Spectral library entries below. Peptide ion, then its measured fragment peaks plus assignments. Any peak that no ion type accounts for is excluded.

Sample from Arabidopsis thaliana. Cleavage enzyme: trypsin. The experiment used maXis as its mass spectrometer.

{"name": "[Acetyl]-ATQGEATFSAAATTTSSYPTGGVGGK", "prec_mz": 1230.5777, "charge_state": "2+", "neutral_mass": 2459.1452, "ions": {"261.1588": [95, "y3"],"417.2474": [68, "y5"],"672.3668": [1000, "y8"],"701.3113": [88, "b7"],"830.3647": [267, "b8-H2O"],"835.4330": [311, "y9"],"922.4636": [173, "y10"],"988.4302": [62, "b10-H2O"],"1009.4875": [224, "y11"],"1077.4771": [139, "b11"],"1110.5372": [83, "y12"],"1148.5186": [215, "b12"],"1211.5829": [89, "y13"],"1221.5782": [264, "p-H2O++"],"1312.6428": [147, "y14"],"1332.6031": [172, "b14-H2O"],"1383.6765": [216, "y15"],"1434.6554": [112, "b15-NH3"],"1520.6814": [118, "b16-H2O"],"1538.6945": [76, "b16"],"1612.7706": [107, "y18"],"1770.7766": [146, "b18-H2O"],"1860.9023": [79, "y20"]}}
Reliability: 99%